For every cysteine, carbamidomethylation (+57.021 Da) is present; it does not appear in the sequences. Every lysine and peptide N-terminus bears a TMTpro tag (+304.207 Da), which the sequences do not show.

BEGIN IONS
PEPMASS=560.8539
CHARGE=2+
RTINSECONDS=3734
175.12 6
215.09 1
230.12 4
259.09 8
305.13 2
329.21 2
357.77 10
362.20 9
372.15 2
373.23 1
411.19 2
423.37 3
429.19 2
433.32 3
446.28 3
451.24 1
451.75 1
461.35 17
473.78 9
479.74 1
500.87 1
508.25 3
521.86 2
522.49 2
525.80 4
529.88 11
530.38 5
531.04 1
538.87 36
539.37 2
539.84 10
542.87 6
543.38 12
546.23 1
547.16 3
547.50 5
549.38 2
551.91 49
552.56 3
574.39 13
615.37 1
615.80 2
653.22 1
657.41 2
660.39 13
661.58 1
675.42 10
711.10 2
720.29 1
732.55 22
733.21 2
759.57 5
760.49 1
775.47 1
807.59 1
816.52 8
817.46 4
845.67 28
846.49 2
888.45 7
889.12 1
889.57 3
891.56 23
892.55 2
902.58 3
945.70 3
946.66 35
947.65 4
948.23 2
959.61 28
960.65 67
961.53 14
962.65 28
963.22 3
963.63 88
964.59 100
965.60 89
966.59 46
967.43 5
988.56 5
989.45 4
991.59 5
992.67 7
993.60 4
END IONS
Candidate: GVITGLTR [0.99]
Modified residues: only the fixed ones; Elemental formula: C43[13C]7H90N12[15N]2O14; Calculated mass: 1119.6936 Da; Precursor mass error: -0.4 ppm; Share of listed intensity explained: 25%; Bond coverage: 7 of 7; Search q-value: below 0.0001; Protein match: Glycerol kinase (glpK, A0A291Q433); Protein's organism: Streptomyces formicae; Observed mass: 1119.693 Da; Order not shown by the fragments: none
Labelled peaks: 175.12 is y1, 259.09 is y2-NH3, 362.20 is b1, 429.19 is y4-NH3, 433.32 is a2, 446.28 is y4, 461.35 is b2, 530.38 is y5-NH3, 551.91 is precursor-H2O++, 574.39 is b3, 660.39 is y6, 661.58 is y6 M+1, 675.42 is b4, 732.55 is b5, 759.57 is y7, 760.49 is y7 M+1, 845.67 is b6, 846.49 is b6 M+1, 946.66 is b7, 947.65 is b7 M+1

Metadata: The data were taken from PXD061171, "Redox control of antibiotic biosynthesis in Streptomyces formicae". Organism(s): Streptomyces formicae. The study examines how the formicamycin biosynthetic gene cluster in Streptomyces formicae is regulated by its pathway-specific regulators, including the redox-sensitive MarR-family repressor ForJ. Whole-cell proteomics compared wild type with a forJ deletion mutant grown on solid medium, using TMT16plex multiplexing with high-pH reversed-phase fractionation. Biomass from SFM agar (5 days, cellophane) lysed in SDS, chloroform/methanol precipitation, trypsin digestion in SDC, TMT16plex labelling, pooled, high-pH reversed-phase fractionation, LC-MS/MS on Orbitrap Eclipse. Experimental condition: material: whole-cell biomass; medium: SFM agar; time: 5 days growth. The protein sample was treated with trypsin for digestion. The mass spectrometer used was Orbitrap Eclipse, with CID as the fragmentation method. Expect fragment mass errors of up to 0.5 m/z.